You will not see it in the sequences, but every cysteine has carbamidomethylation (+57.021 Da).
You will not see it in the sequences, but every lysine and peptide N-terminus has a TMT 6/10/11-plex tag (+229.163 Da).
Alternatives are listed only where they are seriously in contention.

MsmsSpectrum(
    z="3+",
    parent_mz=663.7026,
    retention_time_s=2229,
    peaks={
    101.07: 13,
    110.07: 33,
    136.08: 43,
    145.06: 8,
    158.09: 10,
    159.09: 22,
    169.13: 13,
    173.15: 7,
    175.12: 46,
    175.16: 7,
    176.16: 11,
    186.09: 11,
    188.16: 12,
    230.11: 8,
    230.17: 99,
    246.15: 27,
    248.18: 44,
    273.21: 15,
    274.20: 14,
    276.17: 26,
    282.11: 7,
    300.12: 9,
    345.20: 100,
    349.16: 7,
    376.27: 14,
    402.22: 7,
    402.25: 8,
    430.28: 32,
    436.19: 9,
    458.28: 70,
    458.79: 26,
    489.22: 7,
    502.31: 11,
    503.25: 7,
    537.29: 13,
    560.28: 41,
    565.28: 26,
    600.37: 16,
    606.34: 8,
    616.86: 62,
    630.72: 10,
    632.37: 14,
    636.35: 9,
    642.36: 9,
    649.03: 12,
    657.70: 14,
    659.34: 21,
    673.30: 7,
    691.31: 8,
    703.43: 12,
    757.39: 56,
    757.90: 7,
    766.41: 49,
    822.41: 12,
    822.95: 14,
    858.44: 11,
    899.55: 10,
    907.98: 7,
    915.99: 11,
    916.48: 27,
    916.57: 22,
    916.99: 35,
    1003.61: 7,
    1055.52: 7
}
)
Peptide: DIPSDTQSPVSTKR, 99%
Mass error: -4.2 ppm
Share of listed intensity explained: 53%
Bonds covered: 8 of 13
Protein's organism: Mus musculus
Matched peaks: y1 (175.12), y6 (916.57), y6++ (458.79), y7 (1003.61), y7++ (502.31), y9++ (616.86), y12++ (766.41), y13++ (822.95), b1 (345.20), b2 (458.28), b4 (642.36), b5 (757.39), b6 (858.44), y1-NH3 (158.09), y4-NH3 (703.43), y6-NH3 (899.55), y12-NH3++ (757.90), b8-H2O (1055.52), a2 (430.28), prec-H2O+++ (657.70), TQ internal (230.11), PSD-H2O internal (282.11), PSD internal (300.12), imm. Q (101.07), tag ion (230.17)

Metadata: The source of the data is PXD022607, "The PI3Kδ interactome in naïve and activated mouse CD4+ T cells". Sampled organism(s): Mus musculus. Experimental condition: material: CD4+ T cell blasts; extract: streptavidin affinity purification; mixed: p110δ-AviTag vs control pull-down, unstimulated vs TCR-stimulated. The digesting enzyme was trypsin. Acquisition: HCD on Q Exactive Plus.